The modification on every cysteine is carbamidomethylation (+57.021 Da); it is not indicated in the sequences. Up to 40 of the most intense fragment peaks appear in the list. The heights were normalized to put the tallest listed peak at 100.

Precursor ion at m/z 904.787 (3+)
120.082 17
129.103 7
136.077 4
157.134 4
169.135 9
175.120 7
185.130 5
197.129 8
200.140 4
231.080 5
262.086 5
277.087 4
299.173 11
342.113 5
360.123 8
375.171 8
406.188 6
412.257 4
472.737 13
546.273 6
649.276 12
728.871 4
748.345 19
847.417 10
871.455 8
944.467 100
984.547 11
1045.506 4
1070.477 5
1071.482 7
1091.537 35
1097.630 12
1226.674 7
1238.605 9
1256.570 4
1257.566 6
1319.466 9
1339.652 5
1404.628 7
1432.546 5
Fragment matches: 175.120 [y1], 406.188 [y3], 649.276 [y5], 748.345 [y6], 847.417 [y7], 944.467 [y8], 472.737 [y8++], 1091.537 [y9], 546.273 [y9++], 1238.605 [y10], 1339.652 [y11], 185.130 [b2], 299.173 [b3], 412.257 [b4], 871.455 [b8], 984.547 [b9], 1097.630 [b10], 1226.674 [b11], 728.871 [b13-H2O++], 157.134 [a2], 169.135 [internal-PV-CO], 197.129 [internal-PV], 277.087 [internal-EM(+15.99)], 120.082 [imm F]
Best match: LANLSEKDIIEM(+15.99)TFFPVVNEACR
Posterior probability: 0.99
Chemical formula: C119H190N30O38S2 | Calculated monoisotopic mass: 2711.3299 Da | Intensity explained: 78% | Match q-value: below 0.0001 | Order not fixed by the main ion series: L1-A2, S5-D8, N19-E20, A21-C22

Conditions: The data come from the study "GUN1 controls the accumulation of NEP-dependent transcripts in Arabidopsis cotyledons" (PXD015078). The sample analysed here came from Arabidopsis thaliana. Recorded for this sample: strain: Col-0; genotype: wild type; material: seedlings (cotyledons); treatment: none (no lincomycin); time: 6 days after sowing; extract: soluble protein fraction. The digest was prepared with trypsin. The measurements were made on Q Exactive.